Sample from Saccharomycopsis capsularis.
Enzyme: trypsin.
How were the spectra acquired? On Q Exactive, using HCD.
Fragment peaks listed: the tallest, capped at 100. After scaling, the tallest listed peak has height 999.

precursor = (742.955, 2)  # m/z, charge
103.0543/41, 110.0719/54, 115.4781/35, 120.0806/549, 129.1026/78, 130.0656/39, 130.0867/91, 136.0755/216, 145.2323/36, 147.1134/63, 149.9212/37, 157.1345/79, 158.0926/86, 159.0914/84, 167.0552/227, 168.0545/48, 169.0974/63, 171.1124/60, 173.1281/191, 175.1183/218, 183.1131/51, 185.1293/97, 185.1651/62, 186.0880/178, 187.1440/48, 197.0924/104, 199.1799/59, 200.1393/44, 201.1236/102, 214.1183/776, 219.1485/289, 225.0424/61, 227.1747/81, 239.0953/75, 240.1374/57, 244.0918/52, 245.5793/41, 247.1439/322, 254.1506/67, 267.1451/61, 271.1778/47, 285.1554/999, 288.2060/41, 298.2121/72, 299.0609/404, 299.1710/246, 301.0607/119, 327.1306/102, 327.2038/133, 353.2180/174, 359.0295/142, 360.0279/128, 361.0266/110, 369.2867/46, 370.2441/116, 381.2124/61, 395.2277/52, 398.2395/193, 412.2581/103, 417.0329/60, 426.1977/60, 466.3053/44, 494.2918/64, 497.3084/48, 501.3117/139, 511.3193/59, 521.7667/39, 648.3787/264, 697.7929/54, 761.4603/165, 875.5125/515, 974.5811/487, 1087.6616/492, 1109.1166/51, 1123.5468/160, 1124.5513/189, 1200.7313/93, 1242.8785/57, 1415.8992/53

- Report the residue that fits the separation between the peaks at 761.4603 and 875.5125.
  For a gap of 114.0522, the match is asparagine (N), with residue mass 114.0429.

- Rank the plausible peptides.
  VNAILVNIFGGIVR
Conf.: confident
Next best: -

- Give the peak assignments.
  120.0806 = imm F, 157.1345 = int. AI-CO, 158.0926 = y1-NH3, 171.1124 = int. GI, 175.1183 = y1, 185.1293 = int. AI, 186.0880 = int. NA, 197.0924 = b2-NH3, 199.1799 = int. IL-CO, 214.1183 = b2, 227.1747 = int. IL, 267.1451 = b3-H2O, 285.1554 = b3, 298.2121 = int. AIL, 299.1710 = int. NAI, 327.2038 = int. LVN, 370.2441 = y3-NH3, 381.2124 = b4-NH3, 398.2395 = b4, 494.2918 = b5-NH3, 501.3117 = y5, 511.3193 = b5, 648.3787 = y6, 761.4603 = y7, 875.5125 = y8, 974.5811 = y9, 1087.6616 = y10, 1200.7313 = y11